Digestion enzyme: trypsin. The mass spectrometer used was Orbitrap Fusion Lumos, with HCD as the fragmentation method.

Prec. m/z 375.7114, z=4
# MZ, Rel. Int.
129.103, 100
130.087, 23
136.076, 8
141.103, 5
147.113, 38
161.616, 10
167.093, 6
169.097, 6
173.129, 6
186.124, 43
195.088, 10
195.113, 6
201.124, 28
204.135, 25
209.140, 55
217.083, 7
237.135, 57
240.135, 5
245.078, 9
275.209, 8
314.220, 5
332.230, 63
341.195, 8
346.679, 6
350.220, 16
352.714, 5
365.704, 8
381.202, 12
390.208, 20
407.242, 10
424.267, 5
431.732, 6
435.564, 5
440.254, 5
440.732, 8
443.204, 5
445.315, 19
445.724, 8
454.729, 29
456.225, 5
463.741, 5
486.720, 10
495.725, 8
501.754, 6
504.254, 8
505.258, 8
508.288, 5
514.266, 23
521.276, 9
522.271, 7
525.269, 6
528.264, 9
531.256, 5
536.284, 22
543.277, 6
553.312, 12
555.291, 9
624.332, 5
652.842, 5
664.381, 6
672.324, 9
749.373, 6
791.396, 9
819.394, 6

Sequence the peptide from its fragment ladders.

The uncharged mass of the precursor at m/z 375.7114 (4+) is 1498.816 Da.

y ladder, starting at 19.018 for water plus a proton, read from the C-terminus:
y1 147.113: +128.095 = K
y2 275.209: +128.096 = K
y3 332.230: +57.021 = G
y4 445.315: +113.085 = L/I
Remainder from the last y ion to MH+: 1054.51 = an open gap

b series, reading in from the N-terminus, initial value a proton (1.007):
b2 237.135: +236.128 = a gap that fits H + V (order open)
b3 350.220: +113.085 = L/I
b4 407.242: +57.022 = G
b5 536.284: +129.042 = E
b6 664.381: +128.097 = K

From b 664.381, y 445.315 and the neutral mass: 391.14 = an open gap

Reading, N- to C-terminus: [236.128]LGEK[391.14]LGKK (unresolved stretches are given as masses). L is written for L/I.

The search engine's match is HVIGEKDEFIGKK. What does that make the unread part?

- HV: calculated 236.127, observed 236.128
- DEF: calculated 391.138, observed 391.14
Peptide mass: 1498.814 Da (calculated).

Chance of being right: 0.99
Explained peaks:
m/z 147.11: y1 +K
m/z 275.21: y2 +K
m/z 332.23: y3 +G
m/z 445.32: y4 +I
m/z 237.14: b2 +HV
m/z 350.22: b3 +I
m/z 407.24: b4 +G
m/z 536.28: b5 +E
m/z 664.38: b6 +K
m/z 390.21: b7²⁺ +D
m/z 454.73: b8²⁺ +E
m/z 528.26: b9²⁺ +F
m/z 129.10: y1-H2O
m/z 130.09: y1-NH3
m/z 314.22: y3-H2O
m/z 381.20: b7-H2O²⁺
m/z 445.72: b8-H2O²⁺
m/z 209.14: a2
m/z 508.29: a5
m/z 186.12: internal GK
m/z 217.08: internal DE-CO
m/z 245.08: internal DE